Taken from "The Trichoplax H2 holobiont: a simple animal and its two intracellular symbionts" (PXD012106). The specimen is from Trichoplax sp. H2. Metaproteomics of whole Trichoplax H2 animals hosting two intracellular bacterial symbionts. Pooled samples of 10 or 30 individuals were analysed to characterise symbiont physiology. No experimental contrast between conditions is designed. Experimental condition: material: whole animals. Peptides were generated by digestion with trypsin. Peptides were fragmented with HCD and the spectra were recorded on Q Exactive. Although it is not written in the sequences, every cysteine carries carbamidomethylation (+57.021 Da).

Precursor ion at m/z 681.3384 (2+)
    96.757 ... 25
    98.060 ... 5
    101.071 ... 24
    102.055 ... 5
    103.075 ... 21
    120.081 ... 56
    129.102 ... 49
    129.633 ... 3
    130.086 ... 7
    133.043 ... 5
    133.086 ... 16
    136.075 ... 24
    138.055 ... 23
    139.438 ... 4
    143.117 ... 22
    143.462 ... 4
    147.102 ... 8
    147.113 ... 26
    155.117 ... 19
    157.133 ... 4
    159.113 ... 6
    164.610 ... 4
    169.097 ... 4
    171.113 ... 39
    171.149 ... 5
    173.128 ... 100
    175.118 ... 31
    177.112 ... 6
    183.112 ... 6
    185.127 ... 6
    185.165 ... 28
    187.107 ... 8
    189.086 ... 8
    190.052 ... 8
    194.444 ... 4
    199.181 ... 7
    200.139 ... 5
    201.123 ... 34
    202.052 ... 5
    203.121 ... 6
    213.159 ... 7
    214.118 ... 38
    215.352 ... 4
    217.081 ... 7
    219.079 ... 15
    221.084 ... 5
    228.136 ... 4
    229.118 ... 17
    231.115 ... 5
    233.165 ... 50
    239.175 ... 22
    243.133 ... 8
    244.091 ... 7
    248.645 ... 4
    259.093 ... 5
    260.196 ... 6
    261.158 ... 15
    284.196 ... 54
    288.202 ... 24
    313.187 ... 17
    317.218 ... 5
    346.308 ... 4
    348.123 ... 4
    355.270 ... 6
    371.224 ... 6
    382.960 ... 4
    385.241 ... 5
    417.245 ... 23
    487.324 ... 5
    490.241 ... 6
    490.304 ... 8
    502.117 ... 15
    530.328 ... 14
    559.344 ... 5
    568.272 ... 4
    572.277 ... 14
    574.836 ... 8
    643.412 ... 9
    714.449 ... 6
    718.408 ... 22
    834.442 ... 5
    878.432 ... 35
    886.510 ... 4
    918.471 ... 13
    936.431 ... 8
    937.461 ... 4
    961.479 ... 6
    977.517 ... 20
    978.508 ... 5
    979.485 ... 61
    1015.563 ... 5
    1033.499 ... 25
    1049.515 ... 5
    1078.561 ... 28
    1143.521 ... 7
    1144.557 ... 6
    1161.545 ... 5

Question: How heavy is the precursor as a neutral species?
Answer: Applying (m/z − 1.00728) × 2 yields 1360.662 Da.

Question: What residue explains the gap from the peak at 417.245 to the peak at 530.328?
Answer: Observed difference: 113.083. Matching residue: leucine or isoleucine (L/I). Residue mass: 113.084.

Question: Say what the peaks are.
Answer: 101.071: imm Q; 102.055: imm E; 133.043: imm C(cam); 173.128: a(2); 175.118: y(1); 183.112: b(2)-H2O; 201.123: b(2); 288.202: y(2); 417.245: y(3); 530.328: y(4); 572.277: y(9)-H2O²⁺; 643.412: y(5); 918.471: y(7); 1033.499: y(8); 1161.545: y(9)

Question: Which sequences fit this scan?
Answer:
#1 SIQDCDLLEIR [99%]

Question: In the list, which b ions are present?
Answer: b2.

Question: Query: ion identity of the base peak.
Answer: What appears at m/z 173.128 is a(2), namely the first 2 residues (SI), charge 1+, minus CO.